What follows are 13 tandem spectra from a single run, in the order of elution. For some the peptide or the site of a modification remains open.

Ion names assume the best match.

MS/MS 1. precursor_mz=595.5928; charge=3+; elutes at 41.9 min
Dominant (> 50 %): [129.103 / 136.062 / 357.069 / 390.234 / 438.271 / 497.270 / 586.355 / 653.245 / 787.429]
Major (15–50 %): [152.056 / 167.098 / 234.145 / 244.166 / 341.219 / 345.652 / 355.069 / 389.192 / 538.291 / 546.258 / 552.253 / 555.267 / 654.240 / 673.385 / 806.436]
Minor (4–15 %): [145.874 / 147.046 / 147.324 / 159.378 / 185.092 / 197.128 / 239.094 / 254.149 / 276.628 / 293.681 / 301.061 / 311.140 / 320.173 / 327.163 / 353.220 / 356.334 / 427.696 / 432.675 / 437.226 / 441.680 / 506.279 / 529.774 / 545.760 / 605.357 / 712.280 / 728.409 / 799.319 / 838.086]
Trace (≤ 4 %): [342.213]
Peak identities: 234.145 y2 +SK; 390.234 y4 +GV; 586.355 y6 +PV; 293.681 y6 2+; 673.385 y7 +S; 787.429 y8 +N; 129.103 y1-H2O; 437.226 b5-H3PO4; 552.253 b6-H3PO4; 276.628 b6-H3PO4 2+; 712.280 b7-H3PO4; 799.319 b8-H3PO4; 254.149 internal PVG; 353.220 internal PVGV
Best match: S[Phospho]PGRGDC[Carbamidomethyl]STNSPVGVSK (0.99)
Calculated mass: 1783.7560 Da; Explained intensity: 34%; Protein's organism: Homo sapiens

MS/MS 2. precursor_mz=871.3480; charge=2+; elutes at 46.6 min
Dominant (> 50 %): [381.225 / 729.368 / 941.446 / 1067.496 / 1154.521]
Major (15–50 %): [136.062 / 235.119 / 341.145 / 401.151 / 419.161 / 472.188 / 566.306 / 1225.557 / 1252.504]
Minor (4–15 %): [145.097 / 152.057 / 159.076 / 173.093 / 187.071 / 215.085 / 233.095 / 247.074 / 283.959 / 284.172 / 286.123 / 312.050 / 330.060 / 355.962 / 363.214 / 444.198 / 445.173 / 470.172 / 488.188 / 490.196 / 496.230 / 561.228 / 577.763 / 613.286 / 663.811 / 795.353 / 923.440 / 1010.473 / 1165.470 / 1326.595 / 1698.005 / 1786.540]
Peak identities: 284.172 y2 +HK; 381.225 y3 +P; 566.306 y5 +GQ; 729.368 y6 +Y; 941.446 y8 +PD; 1165.470 y10 +GS[Phospho]; 1252.504 y11 +S; 187.071 b2 +AD; 419.161 b4 +MT; 490.196 b5 +A; 363.214 y3-H2O; 923.440 y8-H2O; 1010.473 y9-H3PO4; 1067.496 y10-H3PO4; 1154.521 y11-H3PO4; 577.763 y11-H3PO4 2+; 1225.557 y12-H3PO4; 613.286 y12-H3PO4 2+; 1326.595 y13-H3PO4; 663.811 y13-H3PO4 2+; 401.151 b4-H2O; 472.188 b5-H2O; 159.076 a2; 145.097 internal TA-CO; 173.093 internal TA; 215.085 internal MT-H2O; 233.095 internal MT; 235.119 internal PH; 247.074 internal DM; 561.228 internal PDYGQ
Best match: ADMTASGS[Phospho]PDYGQPHK (0.99)
Calculated mass: 1740.6815 Da; Explained intensity: 83%; Protein's organism: Homo sapiens

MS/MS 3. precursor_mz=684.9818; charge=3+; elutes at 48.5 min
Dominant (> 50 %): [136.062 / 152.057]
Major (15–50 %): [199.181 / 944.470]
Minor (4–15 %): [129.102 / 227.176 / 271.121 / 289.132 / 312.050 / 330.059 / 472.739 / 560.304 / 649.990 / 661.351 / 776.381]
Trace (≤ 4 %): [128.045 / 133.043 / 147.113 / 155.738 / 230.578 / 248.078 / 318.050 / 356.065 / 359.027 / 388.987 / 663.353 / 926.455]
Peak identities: 147.113 y1 +K; 560.304 y5; 661.351 y6 +T; 776.381 y7 +D; 944.470 y9 +PA; 472.739 y9 2+; 227.176 b2 +IL; 129.102 y1-H2O; 926.455 y9-H2O; 199.181 a2; 133.043 imm(C(cam))
Best match: ILC[Carbamidomethyl]KS[Phospho]PQSDPADTPTNTK (0.75); else ILC[Carbamidomethyl]KSPQS[Phospho]DPADTPTNTK (0.15)
Protein's organism: Homo sapiens

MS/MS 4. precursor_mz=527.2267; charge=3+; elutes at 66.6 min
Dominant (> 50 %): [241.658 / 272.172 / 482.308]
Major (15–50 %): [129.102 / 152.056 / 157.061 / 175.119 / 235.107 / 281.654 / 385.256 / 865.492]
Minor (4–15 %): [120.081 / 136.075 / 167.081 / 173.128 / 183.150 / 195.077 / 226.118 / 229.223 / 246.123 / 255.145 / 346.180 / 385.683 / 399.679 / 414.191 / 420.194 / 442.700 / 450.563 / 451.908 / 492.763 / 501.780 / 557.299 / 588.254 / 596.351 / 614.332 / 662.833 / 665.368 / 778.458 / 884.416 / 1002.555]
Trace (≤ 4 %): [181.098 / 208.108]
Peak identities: 175.119 y1 +R; 272.172 y2 +P; 385.256 y3 +L; 482.308 y4 +P; 241.658 y4 2+; 596.351 y5 +N; 255.145 y2-NH3; 665.368 y6-H3PO4; 778.458 y7-H3PO4; 865.492 y8-H3PO4; 1002.555 y9-H3PO4; 501.780 y9-H3PO4 2+; 614.332 y11-H3PO4 2+; 157.061 b2-H3PO4; 226.118 internal PQ
Best match: SS[Phospho]PQHSLS[Phospho]NPLPR (0.80); else S[Phospho]SPQHSLS[Phospho]NPLPR (0.15)
Protein's organism: Homo sapiens

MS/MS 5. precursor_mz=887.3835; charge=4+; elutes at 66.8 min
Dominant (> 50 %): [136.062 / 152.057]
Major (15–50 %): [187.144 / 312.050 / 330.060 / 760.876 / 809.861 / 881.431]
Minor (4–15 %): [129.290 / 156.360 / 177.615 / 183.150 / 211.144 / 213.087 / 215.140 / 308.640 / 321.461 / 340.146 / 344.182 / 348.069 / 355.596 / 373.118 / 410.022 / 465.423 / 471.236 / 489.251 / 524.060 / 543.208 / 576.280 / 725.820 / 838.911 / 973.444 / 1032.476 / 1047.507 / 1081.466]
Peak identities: 489.251 y4; 576.280 y5 +S; 881.431 y8 +PHA; 725.820 y13 2+; 809.861 y15 2+ +PA; 215.140 b2 +TL; 344.182 b3 +E; 471.236 y4-H2O; 1047.507 y10-H3PO4; 760.876 y15-H3PO4 2+; 187.144 a2; 373.118 internal PDC[Carbamidomethyl]; 543.208 internal PSDQD
Best match: TLETQPLAPDC[Carbamidomethyl]C[Carbamidomethyl]PSDQDPAPAHPS[Phospho]PHASPMNK (0.90)
Calculated mass: 3545.5051 Da; Explained intensity: 36%; Protein's organism: Homo sapiens

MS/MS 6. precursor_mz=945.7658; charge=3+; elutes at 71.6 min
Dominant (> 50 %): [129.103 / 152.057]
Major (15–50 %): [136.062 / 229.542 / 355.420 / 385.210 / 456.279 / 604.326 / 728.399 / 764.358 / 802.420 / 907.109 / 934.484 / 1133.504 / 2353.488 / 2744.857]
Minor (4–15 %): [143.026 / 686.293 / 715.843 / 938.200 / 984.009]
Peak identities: 728.399 y6; 1133.504 y9 +THS[Phospho]; 715.843 y12 2+ +PSI; 764.358 y13 2+ +P; 456.279 b4; 129.103 y1-H2O; 934.484 y8-H3PO4
Best match: VKVEPADSVESS[Phospho]PPSITHS[Phospho]PQNELK (0.50); else VKVEPADS[Phospho]VESSPPSITHS[Phospho]PQNELK (0.25); else VKVEPADSVES[Phospho]SPPSITHS[Phospho]PQNELK (0.10)
Protein's organism: Homo sapiens

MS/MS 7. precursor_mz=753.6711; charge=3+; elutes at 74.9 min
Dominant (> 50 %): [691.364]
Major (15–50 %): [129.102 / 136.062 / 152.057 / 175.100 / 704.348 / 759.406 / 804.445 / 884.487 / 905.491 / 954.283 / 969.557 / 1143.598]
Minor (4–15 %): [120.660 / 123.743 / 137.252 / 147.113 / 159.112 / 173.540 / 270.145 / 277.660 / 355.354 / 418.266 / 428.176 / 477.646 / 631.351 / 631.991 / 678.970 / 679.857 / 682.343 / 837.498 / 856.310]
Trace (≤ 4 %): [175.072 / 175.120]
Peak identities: 147.113 y1 +K; 159.112 y3 2+ +AV; 418.266 y4 +T; 691.364 y7 +GDT; 804.445 y8 +L; 905.491 y9 +T; 175.072 b2 +SS; 954.283 b9; 477.646 b9 2+; 129.102 y1-H2O; 856.310 b9-H3PO4
Best match: SSSHDS[Phospho]GTDITSVTLGDTTAVK (0.30); else SSS[Phospho]HDSGTDITSVTLGDTTAVK (0.30); else SS[Phospho]SHDSGTDITSVTLGDTTAVK (0.15); else S[Phospho]SSHDSGTDITSVTLGDTTAVK (0.10)
Protein's organism: Homo sapiens

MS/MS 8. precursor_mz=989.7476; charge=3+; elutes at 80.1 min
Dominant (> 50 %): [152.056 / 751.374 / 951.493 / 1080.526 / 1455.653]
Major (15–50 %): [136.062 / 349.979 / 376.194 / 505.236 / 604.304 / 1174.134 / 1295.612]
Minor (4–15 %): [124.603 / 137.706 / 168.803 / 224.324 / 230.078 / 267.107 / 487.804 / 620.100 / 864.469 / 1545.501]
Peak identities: 376.194 y3 +NSR; 505.236 y4 +E; 604.304 y5 +V; 751.374 y6 +F; 951.493 y8 +SL; 1080.526 y9 +E; 1295.612 y11 +SQ; 1455.653 y12 +C[Carbamidomethyl]; 230.078 b2 +DN
Best match: DNSS[Phospho]IDKEDNQSVC[Carbamidomethyl]SQESLFVENSR (0.40); else DNS[Phospho]SIDKEDNQSVC[Carbamidomethyl]SQESLFVENSR (0.40); else DNSSIDKEDNQS[Phospho]VC[Carbamidomethyl]SQESLFVENSR (0.05)
Protein's organism: Homo sapiens

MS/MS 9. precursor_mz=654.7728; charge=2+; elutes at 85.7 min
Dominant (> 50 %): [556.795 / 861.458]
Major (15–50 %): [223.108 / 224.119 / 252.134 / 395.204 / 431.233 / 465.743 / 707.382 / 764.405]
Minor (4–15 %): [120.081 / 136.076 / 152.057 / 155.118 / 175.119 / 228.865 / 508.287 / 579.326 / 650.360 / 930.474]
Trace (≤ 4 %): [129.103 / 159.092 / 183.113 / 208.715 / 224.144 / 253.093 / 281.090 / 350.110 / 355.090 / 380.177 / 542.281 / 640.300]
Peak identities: 175.119 y1 +R; 395.204 y3 +GY; 508.287 y4 +L; 579.326 y5 +A; 650.360 y6 +A; 707.382 y7 +G; 764.405 y8 +G; 861.458 y9 +P; 431.233 y9 2+; 281.090 b2 +S[Phospho]L; 930.474 y10-H3PO4; 465.743 y10-H3PO4 2+; 183.113 b2-H3PO4; 350.110 b3-H3PO4; 253.093 a2; 136.076 imm(Y)
Best match: S[Phospho]LS[Phospho]PGGAALGYR (0.99)
Calculated mass: 1307.5312 Da; Explained intensity: 60%; Protein's organism: Homo sapiens

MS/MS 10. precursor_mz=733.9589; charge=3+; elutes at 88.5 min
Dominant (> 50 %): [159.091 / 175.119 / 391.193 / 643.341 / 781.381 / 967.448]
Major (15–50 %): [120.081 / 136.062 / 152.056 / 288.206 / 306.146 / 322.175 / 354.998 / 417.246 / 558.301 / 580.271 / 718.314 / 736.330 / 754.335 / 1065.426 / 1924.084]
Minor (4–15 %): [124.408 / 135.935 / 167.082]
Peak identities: 175.119 y1 +R; 288.206 y2 +L; 417.246 y3 +E; 643.341 y5 +PE; 322.175 y5 2+; 580.271 b5; 754.335 b7 +SS; 1065.426 y9-H3PO4; 736.330 b7-H2O; 159.091 imm(W)
Best match: EAEHLSSPWGES[Phospho]S[Phospho]PEELR (0.85)
Calculated mass: 2198.8559 Da; Explained intensity: 46%; Protein's organism: Homo sapiens

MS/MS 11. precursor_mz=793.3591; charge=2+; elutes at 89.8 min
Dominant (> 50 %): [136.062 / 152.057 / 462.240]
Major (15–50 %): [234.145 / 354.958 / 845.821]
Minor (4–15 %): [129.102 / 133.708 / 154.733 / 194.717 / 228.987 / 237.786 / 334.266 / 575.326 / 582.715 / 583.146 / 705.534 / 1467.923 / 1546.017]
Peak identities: 234.145 y2 +SK; 462.240 y4 +PM; 575.326 y5 +L; 129.102 y1-H2O
Best match: QNSVNS[Phospho]GMLLPMSK (0.35); else QNS[Phospho]VNSGMLLPMSK (0.20)

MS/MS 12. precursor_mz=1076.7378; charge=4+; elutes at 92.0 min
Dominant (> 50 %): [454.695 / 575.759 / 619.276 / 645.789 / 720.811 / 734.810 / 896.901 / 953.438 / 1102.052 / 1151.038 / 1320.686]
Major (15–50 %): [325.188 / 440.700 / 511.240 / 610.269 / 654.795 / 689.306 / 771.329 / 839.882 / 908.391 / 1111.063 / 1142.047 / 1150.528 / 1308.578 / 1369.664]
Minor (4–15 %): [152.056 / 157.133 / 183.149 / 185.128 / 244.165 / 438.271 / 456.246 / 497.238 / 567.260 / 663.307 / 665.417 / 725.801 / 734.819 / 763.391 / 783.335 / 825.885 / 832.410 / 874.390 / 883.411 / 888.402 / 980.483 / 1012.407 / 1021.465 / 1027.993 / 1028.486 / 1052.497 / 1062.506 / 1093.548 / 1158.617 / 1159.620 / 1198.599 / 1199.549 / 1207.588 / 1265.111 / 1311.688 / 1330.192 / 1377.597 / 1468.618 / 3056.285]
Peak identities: 244.165 y2 +PK; 567.260 y4 +RS[Phospho]; 763.391 y6 +PV; 771.329 b7; 908.391 b8 +H; 454.695 b8 2+; 1021.465 b9 +L; 511.240 b9 2+; 1150.528 b10 +E; 575.759 b10 2+; 619.276 b11 2+ +S; 1308.578 b12 +A; 654.795 b12 2+; 1468.618 b13 +C[Carbamidomethyl]; 734.810 b13 2+; 783.335 b14 2+ +P; 839.882 b15 2+ +L; 896.901 b16 2+ +N; 953.438 b17 2+ +L; 665.417 y6-H3PO4; 832.410 y7-H3PO4; 1151.038 y20-H3PO4 2+; 1207.588 y21-H3PO4 2+; 1369.664 y24-H3PO4 2+; 610.269 b11-H2O 2+; 645.789 b12-H2O 2+; 725.801 b13-H2O 2+; 888.402 b16-NH3 2+; 325.188 internal PLN; 438.271 internal PLNL
Best match: DREGPTDHLESAC[Carbamidomethyl]PLNLPLQNNHTAADMYLS[Phospho]PVRS[Phospho]PK (0.65); else DREGPTDHLESAC[Carbamidomethyl]PLNLPLQNNHT[Phospho]AADMYLSPVRS[Phospho]PK (0.15); else DREGPTDHLESAC[Carbamidomethyl]PLNLPLQNNHTAADMY[Phospho]LSPVRS[Phospho]PK (0.05)
Protein's organism: Homo sapiens

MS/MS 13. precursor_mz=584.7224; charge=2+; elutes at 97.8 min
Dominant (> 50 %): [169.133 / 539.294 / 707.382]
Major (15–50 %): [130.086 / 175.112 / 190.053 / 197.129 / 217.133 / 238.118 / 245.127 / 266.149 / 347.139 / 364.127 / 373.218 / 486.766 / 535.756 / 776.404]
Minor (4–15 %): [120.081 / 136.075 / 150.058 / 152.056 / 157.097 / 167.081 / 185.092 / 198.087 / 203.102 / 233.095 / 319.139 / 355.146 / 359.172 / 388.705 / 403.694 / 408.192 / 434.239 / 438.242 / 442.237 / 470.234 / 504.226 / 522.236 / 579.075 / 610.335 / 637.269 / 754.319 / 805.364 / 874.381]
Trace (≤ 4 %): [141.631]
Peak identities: 150.058 y1 +M; 203.102 b2 +TT; 233.095 y2-H3PO4; 347.139 y3-H3PO4; 754.319 y6-H3PO4; 185.092 b2-H2O; 120.081 imm(F); 136.075 imm(Y)
Best match: TTNPFYNT[Phospho]M (0.85)
Calculated mass: 1167.4308 Da; Explained intensity: 11%; Protein's organism: Homo sapiens

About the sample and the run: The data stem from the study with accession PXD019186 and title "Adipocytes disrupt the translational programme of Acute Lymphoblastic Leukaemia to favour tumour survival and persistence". Sample species: Homo sapiens. The study asks how bone marrow adipocytes change the signalling of acute lymphoblastic leukaemia cells. Nalm-6 cells were co-cultured with 3T3-L1 adipocytes or pre-adipocytes for 24 or 72 h, then profiled by label-free phosphoproteomics. There were two biological replicates per condition, each injected twice. The sample: strain: Nalm-6; material: leukaemia cells isolated from co-culture; health: acute lymphoblastic leukaemia; medium: RPMI 1640 with 10% FBS; extract: phosphopeptides (TiO2 enrichment). Protease used: trypsin. Acquisition was done on Q Exactive.